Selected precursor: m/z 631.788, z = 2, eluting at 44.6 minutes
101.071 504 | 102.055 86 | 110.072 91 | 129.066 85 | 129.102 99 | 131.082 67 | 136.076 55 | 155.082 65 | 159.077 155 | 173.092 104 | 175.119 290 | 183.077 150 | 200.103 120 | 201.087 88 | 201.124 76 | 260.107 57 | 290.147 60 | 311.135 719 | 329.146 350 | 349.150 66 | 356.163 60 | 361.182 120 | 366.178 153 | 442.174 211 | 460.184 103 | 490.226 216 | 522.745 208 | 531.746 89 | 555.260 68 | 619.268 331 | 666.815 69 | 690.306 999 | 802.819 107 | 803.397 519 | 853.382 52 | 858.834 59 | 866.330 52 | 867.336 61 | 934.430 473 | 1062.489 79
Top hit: EAQMLAEEADR [confident]
Mods: none
Share of listed intensity explained: 81%
Bond coverage: 9 of 10
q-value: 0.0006
Taxon: Pristionchus pacificus
Neutral mass: 1261.561 Da
Stretches of unproven order: E1-A2
Interpreted peaks:
101.071 504 "immonium Q" | 102.055 86 "a1" | 110.072 91 "?" | 129.066 85 "?" | 129.102 99 "?" | 131.082 67 "?" | 136.076 55 "?" | 155.082 65 "?" | 159.077 155 "?" | 173.092 104 "a2" | 175.119 290 "y1" | 183.077 150 "b2-H2O" | 200.103 120 "internal AQ" | 201.087 88 "b2" | 201.124 76 "?" | 260.107 57 "internal QM" | 290.147 60 "y2" | 311.135 719 "b3-H2O" | 329.146 350 "b3" | 349.150 66 "?" | 356.163 60 "?" | 361.182 120 "y3" | 366.178 153 "?" | 442.174 211 "b4-H2O" | 460.184 103 "b4" | 490.226 216 "y4" | 522.745 208 "y9-H2O^2+" | 531.746 89 "y9^2+" | 555.260 68 "b5-H2O" | 619.268 331 "y5" | 666.815 69 "?" | 690.306 999 "y6" | 802.819 107 "?" | 803.397 519 "y7" | 853.382 52 "?" | 858.834 59 "?" | 866.330 52 "?" | 867.336 61 "?" | 934.430 473 "y8" | 1062.489 79 "y9"

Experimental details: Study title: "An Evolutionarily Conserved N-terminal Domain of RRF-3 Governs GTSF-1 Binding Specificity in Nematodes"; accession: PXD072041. Species in the dataset: Caenorhabditis briggsae and Pristionchus pacificus. Sample details: material: whole animals (gravid adults); genotype: wild type; treatment: IgG control (rabbit IgG); time: adult; extract: immunoprecipitation. Protease used: trypsin. Acquired on Q Exactive Plus with HCD.